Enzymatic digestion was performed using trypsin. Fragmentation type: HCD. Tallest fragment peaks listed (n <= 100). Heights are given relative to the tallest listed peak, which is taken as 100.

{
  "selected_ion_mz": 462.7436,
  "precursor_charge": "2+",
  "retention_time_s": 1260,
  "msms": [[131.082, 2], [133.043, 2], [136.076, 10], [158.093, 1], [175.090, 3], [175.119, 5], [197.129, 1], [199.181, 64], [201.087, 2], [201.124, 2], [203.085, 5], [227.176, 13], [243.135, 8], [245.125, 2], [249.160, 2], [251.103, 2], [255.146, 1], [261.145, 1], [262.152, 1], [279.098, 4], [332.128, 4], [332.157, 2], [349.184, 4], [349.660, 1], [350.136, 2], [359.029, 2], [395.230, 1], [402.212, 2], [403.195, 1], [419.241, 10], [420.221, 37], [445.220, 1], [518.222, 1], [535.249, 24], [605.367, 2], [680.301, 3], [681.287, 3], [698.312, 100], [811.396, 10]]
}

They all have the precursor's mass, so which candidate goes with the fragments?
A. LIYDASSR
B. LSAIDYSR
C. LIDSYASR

(A)
Tally of matched b and y ions: 9 for A, 4 for B and 6 for C.

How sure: 99%
What each peak is: 698.31 -> y6; 199.18 -> a2; 420.22 -> y4; 535.25 -> y5; 227.18 -> b2; 811.40 -> y7; 136.08 -> Imm-Y; 175.12 -> y1; 349.18 -> y3; 279.10 -> int(YD); 680.30 -> y6-H2O; 681.29 -> y6-NH3; 332.16 -> y3-NH3; 245.13 -> y2-NH3; 402.21 -> y4-H2O; 251.10 -> int(YD-CO); 350.14 -> int(YDA); 403.20 -> y4-NH3; 262.15 -> y2; 158.09 -> y1-NH3; 518.22 -> y5-NH3; 349.66 -> y6²⁺